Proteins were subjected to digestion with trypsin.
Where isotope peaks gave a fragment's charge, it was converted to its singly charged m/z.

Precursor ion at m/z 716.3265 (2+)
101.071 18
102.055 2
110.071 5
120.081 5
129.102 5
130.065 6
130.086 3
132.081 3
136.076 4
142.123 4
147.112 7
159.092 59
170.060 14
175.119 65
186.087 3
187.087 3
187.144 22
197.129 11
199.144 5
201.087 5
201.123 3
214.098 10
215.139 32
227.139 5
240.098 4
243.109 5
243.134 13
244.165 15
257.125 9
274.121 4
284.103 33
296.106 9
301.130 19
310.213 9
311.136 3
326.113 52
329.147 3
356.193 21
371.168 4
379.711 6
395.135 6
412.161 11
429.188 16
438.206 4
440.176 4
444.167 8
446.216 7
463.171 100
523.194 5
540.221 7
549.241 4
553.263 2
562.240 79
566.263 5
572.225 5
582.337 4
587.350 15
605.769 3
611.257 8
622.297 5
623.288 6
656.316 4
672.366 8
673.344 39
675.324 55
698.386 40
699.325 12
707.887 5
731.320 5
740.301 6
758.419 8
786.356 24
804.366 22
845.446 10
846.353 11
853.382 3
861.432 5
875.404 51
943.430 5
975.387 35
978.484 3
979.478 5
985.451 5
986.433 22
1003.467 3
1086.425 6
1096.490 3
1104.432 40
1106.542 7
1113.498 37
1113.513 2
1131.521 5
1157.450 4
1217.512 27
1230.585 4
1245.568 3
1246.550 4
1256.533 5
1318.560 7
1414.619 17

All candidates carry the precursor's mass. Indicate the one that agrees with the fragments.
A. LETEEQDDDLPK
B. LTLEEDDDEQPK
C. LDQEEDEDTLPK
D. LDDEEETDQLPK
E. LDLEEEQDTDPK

Option: B; peptide: LTLEEDDDEQPK. Match counts for b and y ions: 4 for A, 9 for B, 3 for C, 3 for D and 3 for E.

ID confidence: 99%
Annotation:
101.071	immonium Q
102.055	immonium E
129.102	y1-H2O
130.086	y1-NH3
147.112	y1
187.144	a2
197.129	b2-H2O
215.139	b2
227.139	y2-NH3
244.165	y2
310.213	b3-H2O
731.320	y6
846.353	y7
975.387	y8
1086.425	y9-H2O
1104.432	y9
1217.512	y10
1318.560	y11